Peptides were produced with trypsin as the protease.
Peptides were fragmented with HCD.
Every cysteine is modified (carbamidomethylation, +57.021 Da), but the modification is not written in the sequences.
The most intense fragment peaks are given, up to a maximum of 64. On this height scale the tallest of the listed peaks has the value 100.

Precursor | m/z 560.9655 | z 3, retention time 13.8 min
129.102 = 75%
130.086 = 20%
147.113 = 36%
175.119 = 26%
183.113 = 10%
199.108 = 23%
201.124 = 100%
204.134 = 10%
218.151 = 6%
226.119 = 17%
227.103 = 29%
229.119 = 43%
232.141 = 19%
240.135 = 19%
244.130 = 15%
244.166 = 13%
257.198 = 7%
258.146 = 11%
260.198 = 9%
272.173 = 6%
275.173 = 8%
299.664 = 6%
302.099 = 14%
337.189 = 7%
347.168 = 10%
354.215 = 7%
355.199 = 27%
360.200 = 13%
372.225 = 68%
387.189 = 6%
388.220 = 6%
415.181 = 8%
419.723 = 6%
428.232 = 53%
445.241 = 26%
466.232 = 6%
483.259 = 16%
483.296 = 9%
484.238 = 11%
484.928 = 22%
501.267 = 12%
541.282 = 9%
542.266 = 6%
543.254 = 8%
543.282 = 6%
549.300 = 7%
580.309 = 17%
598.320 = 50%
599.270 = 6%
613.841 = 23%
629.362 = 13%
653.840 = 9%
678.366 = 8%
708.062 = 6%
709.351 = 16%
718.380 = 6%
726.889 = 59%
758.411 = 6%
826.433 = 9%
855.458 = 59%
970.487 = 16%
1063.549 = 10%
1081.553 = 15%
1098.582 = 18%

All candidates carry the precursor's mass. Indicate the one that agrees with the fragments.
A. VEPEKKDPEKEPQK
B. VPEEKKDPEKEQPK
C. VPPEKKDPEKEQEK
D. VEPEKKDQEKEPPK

A. b and y ions matched: 15 for A, 13 for B, 1 for C and 12 for D.

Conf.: confident, 99%
Explained peaks: 147.113 y1, 275.173 y2, 372.225 y3, 501.267 y4, 629.362 y5, 758.411 y6, 855.458 y7, 428.232 y7^2, 970.487 y8, 1098.582 y9, 613.841 y10^2, 678.366 y11^2, 726.889 y12^2, 484.928 y12^3, 229.119 b2, 826.433 b7, 129.102 y1-H2O, 130.086 y1-NH3, 258.146 y2-NH3, 354.215 y3-H2O, 355.199 y3-NH3, 483.259 y4-H2O, 484.238 y4-NH3, 419.723 y7-NH3^2, 1081.553 y9-NH3, 541.282 y9-NH3^2, 718.380 y12-NH3^2, 201.124 a2, 199.108 internal EP-CO, 226.119 internal PQ, 227.103 internal EP, 244.130 internal KD, 257.198 internal KK, 387.189 internal EKE, 483.296 internal PEKK, 598.320 internal PEKKD, 709.351 internal PEKEPQ